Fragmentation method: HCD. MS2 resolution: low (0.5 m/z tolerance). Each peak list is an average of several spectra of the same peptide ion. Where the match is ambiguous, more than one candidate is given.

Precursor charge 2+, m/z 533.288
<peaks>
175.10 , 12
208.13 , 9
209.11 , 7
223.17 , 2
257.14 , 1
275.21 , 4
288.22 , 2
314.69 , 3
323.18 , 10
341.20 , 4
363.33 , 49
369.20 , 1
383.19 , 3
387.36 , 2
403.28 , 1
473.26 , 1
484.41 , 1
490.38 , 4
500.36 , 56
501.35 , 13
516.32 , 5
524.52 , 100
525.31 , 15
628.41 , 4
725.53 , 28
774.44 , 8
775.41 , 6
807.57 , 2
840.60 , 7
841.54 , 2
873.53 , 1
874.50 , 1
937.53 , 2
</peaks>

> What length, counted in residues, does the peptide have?
9 amino acid residues.

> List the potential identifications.
QPDPKPEVR
Probability correct: 99%

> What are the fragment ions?
524.52 -> p-H2O++, 500.36 -> y4+, 363.33 -> y6++, 725.53 -> y6+, 501.35 -> y4+ 13C, 175.10 -> y1+, 323.18 -> b3-H2O+, 208.13 -> b2-H2O+, 774.44 -> b7-H2O+, 840.60 -> y7+, 341.20 -> b3+, 628.41 -> y5+, 314.69 -> y5++, 937.53 -> y8+, 841.54 -> y7+ 13C, 874.50 -> b8-NH3+, 873.53 -> b8-H2O+, 403.28 -> y3+

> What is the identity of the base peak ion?
The identity of the m/z 524.52 peak is p-H2O++: the whole peptide after loss of water.

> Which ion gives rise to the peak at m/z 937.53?
For m/z 937.53, the assignment is y8+: the last 8 residues (PDPKPEVR), charge 1+.

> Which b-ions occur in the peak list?
b3.